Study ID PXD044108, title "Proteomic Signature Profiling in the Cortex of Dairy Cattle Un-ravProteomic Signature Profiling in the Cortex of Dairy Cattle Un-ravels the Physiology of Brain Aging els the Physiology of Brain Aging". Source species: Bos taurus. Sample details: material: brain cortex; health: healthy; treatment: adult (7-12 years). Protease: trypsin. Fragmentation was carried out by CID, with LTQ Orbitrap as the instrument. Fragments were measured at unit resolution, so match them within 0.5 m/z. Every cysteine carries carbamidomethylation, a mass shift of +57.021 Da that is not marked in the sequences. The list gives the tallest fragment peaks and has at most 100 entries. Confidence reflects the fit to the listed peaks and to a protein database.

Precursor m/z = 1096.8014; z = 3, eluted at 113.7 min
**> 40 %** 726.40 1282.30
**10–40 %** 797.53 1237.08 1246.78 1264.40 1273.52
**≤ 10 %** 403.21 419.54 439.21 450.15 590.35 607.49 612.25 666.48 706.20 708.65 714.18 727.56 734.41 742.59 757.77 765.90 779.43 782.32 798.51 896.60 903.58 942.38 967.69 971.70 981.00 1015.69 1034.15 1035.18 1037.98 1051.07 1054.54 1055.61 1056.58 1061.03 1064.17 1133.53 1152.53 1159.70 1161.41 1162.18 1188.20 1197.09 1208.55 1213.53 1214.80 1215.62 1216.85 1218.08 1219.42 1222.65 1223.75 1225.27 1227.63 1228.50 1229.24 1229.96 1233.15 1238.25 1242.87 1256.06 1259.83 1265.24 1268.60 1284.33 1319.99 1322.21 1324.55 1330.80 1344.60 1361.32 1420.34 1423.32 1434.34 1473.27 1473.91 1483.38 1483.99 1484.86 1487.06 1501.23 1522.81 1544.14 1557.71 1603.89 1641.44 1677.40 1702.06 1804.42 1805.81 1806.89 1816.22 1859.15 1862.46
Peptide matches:
  GHCQEGLCLCEEGFQGPDCSAVAPPEDLR 0.99
Mods: only the fixed ones
Chemical formula: C134H206N40O49S4
Monoisotopic mass: 3287.3740 Da
From protein: Tenascin-R (TNR, E1BKN2)
Protein positions: 305-333
Taxon: Bos taurus
Observed mass: 3287.382 Da
Order not fixed by the main ion series: G1-L7, C10-Q15, G16-D18, P24-D27, L28-R29
Identified fragments: 726.40 (y6+), 797.53 (y7+), 896.60 (y8+), 967.69 (y9+), 1054.54 (y10+), 1214.80 (y11+), 1483.99 (y14+), 782.32 (b7+), 942.38 (b8+), 1055.61 (b9+), 1805.81 (b15+), 903.58 (b15++), 1197.09 (b21++), 1246.78 (b22++), 1282.30 (b23++), 1501.23 (b27++), 727.56 (y6+ 13C), 798.51 (y7+ 13C), 1056.58 (b9+ 13C), 1484.86 (y14+ 13C), 1806.89 (b15+ 13C)